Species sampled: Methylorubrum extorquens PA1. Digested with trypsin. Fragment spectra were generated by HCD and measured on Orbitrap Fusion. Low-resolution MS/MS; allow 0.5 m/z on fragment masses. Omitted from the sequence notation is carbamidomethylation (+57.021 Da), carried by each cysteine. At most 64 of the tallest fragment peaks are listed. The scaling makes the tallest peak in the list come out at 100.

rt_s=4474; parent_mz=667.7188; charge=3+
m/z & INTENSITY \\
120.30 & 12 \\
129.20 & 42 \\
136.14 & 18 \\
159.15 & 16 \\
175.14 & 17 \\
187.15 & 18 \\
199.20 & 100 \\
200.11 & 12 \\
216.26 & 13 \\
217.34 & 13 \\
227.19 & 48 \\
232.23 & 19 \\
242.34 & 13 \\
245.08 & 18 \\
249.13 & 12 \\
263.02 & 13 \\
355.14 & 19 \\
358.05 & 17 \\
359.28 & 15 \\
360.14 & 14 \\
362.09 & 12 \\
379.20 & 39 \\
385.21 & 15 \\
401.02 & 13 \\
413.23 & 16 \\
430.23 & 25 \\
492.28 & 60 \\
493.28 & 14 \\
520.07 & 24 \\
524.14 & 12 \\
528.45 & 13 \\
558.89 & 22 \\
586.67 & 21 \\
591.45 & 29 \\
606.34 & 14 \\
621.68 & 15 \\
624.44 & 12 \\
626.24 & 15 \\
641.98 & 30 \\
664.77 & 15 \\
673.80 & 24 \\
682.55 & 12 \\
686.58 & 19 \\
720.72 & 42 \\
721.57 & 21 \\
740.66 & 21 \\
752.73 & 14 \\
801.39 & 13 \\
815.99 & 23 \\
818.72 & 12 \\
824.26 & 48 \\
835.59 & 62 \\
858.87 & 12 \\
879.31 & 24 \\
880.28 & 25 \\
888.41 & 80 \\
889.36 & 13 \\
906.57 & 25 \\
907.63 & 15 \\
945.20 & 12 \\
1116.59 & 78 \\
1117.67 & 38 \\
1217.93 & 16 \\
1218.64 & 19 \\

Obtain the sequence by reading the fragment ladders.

The precursor, m/z 667.7188 with charge state 3+, has neutral mass 2000.135 Da.

y series, read from the C-terminus, beginning at water plus a proton (19.018):
y1 175.14: +156.12 = R
y2 232.23: +57.09 = G
y3 379.20: +146.97 = F
y4 492.28: +113.08 = L/I
y5 591.45: +99.17 = V
y6 720.72: +129.27 = E
y7 835.59: +114.87 = D
y8 906.57: +70.98 = A
y10 1116.59: +210.02 = possibly L/I + P
Remaining mass between the last y ion and MH+: 884.55 = a stretch of undetermined residues

b series from the N-terminal end, starting value H+ (1.007):
b2 227.19: +226.18 = possibly E + P, or L/I + L/I
b3 355.14: +127.95 = K/Q

b 355.14 plus y 1116.59 differs from the neutral mass plus two protons by 530.42 = a stretch of undetermined residues

Partial sequence: [226.18 Da](K/Q)[530.42 Da][210.02 Da]ADEVLFGR. Mass does not tell L from I, so L stands for either.

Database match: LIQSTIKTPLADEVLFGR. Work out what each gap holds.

226.18 = LI (calculated 226.168)
530.42 = STIKT (calculated 530.306)
210.02 = PL (calculated 210.137)
Its calculated mass is 2000.131 Da, and the precursor gives 2000.135.

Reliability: 99%
Marked peaks: {"120.30": "Imm-F", "175.14": "y1", "199.20": "a2", "227.19": "b2", "232.23": "y2", "355.14": "b3", "379.20": "y3", "492.28": "y4", "493.28": "y4 iso1", "558.89": "y10++", "591.45": "y5", "673.80": "y12++", "720.72": "y6", "721.57": "y6 iso1", "824.26": "y15++", "835.59": "y7", "888.41": "y16++", "906.57": "y8", "907.63": "y8 iso1", "1116.59": "y10", "1117.67": "y10 iso1"}